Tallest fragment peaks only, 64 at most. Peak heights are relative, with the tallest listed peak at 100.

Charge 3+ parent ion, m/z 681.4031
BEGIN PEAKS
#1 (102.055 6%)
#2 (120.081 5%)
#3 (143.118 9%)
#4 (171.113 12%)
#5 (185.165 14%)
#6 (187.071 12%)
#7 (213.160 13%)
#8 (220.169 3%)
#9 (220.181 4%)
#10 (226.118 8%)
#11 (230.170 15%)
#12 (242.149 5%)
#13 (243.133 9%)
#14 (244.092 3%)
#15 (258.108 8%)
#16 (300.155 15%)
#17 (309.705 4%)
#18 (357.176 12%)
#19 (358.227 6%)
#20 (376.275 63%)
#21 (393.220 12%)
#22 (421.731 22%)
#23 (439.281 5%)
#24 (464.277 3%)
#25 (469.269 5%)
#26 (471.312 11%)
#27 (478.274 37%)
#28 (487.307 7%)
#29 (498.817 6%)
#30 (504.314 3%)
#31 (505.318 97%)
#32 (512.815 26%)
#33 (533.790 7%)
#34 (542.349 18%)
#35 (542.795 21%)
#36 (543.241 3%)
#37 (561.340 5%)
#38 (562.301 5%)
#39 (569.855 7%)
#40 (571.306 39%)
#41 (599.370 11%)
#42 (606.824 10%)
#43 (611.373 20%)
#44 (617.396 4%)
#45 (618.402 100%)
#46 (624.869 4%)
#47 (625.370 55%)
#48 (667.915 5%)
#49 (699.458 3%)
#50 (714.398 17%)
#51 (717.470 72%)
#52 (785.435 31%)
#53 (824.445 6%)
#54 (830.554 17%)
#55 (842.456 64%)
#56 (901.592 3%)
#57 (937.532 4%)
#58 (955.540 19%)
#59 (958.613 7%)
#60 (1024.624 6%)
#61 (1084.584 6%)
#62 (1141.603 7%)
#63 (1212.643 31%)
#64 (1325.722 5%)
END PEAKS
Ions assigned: 376.275 = y1 | 505.318 = y2 | 618.402 = y3 | 309.705 = y3++ | 717.470 = y4 | 830.554 = y5 | 901.592 = y6 | 958.613 = y7 | 358.227 = b1 | 471.312 = b2 | 542.349 = b3 | 599.370 = b4 | 714.398 = b5 | 785.435 = b6 | 842.456 = b7 | 955.540 = b8 | 1084.584 = b9 | 1141.603 = b10 | 1212.643 = b11 | 1325.722 = b12 | 487.307 = y2-H2O | 699.458 = y4-H2O | 824.445 = b7-H2O | 937.532 = b8-H2O | 143.118 = internal GL-CO | 171.113 = internal GL | 185.165 = internal IV-CO | 187.071 = internal N[+0.9840]A | 213.160 = internal IV | 242.149 = internal IAG | 243.133 = internal LE | 244.092 = internal AGN[+0.9840] | 258.108 = internal EGA | 300.155 = internal GLE | 357.176 = internal IAGN[+0.9840] | 102.055 = immonium E | 230.170 = cleaved tag
Candidate: [+229.1629]-QIAGN[+0.9840]AGLEGAIVLEK[+229.1629] - almost certain
Modifications: a TMT 6/10/11-plex tag on the N-terminus, deamidation on N5 and a TMT 6/10/11-plex tag on K16 | Calculated monoisotopic mass: 2041.1825 Da | Mass error: +2.4 ppm | Intensity explained: 69% | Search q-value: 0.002 | From protein: Chaperonin GroEL (groL, A0A6P1ZMB9) | Protein positions: 452-467 | Organism: Oceanidesulfovibrio marinus

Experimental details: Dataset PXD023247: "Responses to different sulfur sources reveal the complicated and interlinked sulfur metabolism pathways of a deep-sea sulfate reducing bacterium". The sample derives from Oceanidesulfovibrio marinus. Sample details: run type: fraction series; strain: CS1; material: cells. Peptides were generated by digestion with trypsin. MS instrument: Q Exactive Plus | fragmentation: HCD.